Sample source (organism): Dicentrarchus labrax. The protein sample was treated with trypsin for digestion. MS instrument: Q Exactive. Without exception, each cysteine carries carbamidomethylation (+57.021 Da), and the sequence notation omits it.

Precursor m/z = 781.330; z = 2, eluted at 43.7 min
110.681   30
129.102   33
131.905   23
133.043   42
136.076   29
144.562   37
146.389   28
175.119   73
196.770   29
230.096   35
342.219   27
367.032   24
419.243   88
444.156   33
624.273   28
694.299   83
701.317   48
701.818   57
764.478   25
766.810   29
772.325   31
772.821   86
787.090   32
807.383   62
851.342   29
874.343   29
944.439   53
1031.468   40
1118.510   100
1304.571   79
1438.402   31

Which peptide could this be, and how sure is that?
CPGESSHICDMIR
Match probability: 99%
Alternative assignments: none in contention

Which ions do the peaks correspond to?
| m/z | ion |
|---|---|
| 133.04 | a1 |
| 175.12 | y1 |
| 230.10 | a2 |
| 419.24 | y3 |
| 444.16 | b4 |
| 624.27 | y10^2 |
| 694.30 | y5 |
| 701.32 | y12^2 |
| 701.82 | y12^2 iso1 |
| 772.33 | parent-H2O^2 |
| 772.82 | parent-NH3^2 |
| 807.38 | y6 |
| 944.44 | y7 |
| 1031.47 | y8 |
| 1118.51 | y9 |
| 1304.57 | y11 |

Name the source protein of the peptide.
Palmitoyl-protein thioesterase 1 (ppt1, A0A8P4GG57), residues 163 to 175.

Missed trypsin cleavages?
Missed cleavages: none.

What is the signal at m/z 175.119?
m/z 175.119: y1, the last residue (R), charge 1+.

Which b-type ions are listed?
b4.